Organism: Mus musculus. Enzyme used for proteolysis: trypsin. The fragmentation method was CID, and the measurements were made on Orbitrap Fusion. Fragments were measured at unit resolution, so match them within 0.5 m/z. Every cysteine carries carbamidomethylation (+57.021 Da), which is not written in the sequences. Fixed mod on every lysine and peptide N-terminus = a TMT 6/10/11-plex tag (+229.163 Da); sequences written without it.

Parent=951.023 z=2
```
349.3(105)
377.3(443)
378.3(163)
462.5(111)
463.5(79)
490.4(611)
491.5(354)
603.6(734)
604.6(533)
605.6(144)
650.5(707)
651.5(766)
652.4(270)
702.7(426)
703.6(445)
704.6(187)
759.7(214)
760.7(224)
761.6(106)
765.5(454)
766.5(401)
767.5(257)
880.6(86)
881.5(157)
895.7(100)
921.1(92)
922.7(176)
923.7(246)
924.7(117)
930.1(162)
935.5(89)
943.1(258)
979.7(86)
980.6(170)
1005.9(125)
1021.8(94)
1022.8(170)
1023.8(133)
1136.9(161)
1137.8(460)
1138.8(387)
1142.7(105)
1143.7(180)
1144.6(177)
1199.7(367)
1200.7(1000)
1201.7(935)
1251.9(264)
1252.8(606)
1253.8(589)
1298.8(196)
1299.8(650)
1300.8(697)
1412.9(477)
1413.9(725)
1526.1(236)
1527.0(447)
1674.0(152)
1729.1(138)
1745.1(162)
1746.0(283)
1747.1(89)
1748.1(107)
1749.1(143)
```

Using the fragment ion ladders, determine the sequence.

The precursor's neutral mass is 1900.031 Da, given m/z 951.023 and charge 2+.

Reading from the C-terminal end, the y series starts at water plus a proton (19.018):
y? 650.5: +631.5 = an unread stretch
y? 765.5: +115.0 = D
y? 880.6: +115.1 = D
y? 979.7: +99.1 = V
y? 1142.7: +163.0 = Y
y? 1199.7: +57.0 = G
y? 1298.8: +99.1 = V
What is left from the last y ion to MH+: 602.2 = an unread stretch

The b ions, taken from the N-terminus, build up from a proton (1.007):
b1 377.3: +376.3 = F with the terminal +229.16
b2 490.4: +113.1 = L/I
b3 603.6: +113.2 = L/I
b4 702.7: +99.1 = V
b5 759.7: +57.0 = G
b6 922.7: +163.0 = Y
b7 1021.8: +99.1 = V
b8 1136.9: +115.1 = D
b9 1251.9: +115.0 = D
Gap between the last b ion and the whole peptide (MH+, less water): 631.1 = an unread stretch

That gives FLLVGYVDD(631.5 Da); these steps do not settle the rest. L = Leu or Ile.

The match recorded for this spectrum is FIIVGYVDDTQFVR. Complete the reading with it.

- TQFVR: calculated 631.344, observed 631.5
The whole peptide comes to 1900.030 Da, against 1900.031 measured.

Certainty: near certain, 99%
Fragment ions: 349.3 [a_1+], 377.3 [b_1+], 378.3 [b_1+ M+1], 462.5 [a_2+], 490.4 [b_2+], 603.6 [b_3+], 650.5 [y_5+], 702.7 [b_4+], 759.7 [b_5+], 765.5 [y_6+], 880.6 [y_7+], 922.7 [b_6+], 979.7 [y_8+], 1021.8 [b_7+], 1136.9 [b_8+], 1142.7 [y_9+], 1199.7 [y_10+], 1251.9 [b_9+], 1298.8 [y_11+]